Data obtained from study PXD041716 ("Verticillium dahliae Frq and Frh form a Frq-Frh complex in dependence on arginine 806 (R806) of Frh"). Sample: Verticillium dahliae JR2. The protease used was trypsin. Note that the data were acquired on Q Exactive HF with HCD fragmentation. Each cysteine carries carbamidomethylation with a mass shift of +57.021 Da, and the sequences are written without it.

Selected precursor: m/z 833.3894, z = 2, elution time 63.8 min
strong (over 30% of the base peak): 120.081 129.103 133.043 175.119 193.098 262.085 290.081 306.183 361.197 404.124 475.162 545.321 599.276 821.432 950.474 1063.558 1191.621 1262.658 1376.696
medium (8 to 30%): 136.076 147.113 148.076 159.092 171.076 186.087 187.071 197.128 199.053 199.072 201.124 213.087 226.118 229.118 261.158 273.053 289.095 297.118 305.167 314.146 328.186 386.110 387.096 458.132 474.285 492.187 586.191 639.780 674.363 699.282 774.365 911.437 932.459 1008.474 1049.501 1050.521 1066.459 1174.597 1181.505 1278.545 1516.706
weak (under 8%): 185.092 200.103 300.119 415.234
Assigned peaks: y1 = 175.119; y2 = 361.197; y3 = 474.285; y4 = 545.321; y5 = 674.363; y6 = 821.432; y7 = 950.474; y8 = 1063.558; y9 = 1191.621; y10 = 1262.658; y11 = 1376.696; b2 = 290.081; b3 = 404.124; b4 = 475.162; y7-18 = 932.459; y9-17 = 1174.597; b3-18 = 386.110; b3-17 = 387.096; b4-17 = 458.132; b5-17 = 586.191; b6-17 = 699.282; a1 = 133.043; a2 = 262.085; NA internal = 186.087; AQ internal = 200.103; NAQ internal = 314.146; imm. F = 120.081; imm. W = 159.092
Best match: CENAQLEFEAIWR
Confidence in the match: secure
Modified residues: only the fixed ones
Chemical formula: C73H108N20O23S
Precursor error: +1.5 ppm
Backbone bonds with an ion: 11 of 12
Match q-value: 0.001
Measured neutral mass: 1664.764 Da
Cleavage: one end was not made by the enzyme
Order taken from the database: C1-E2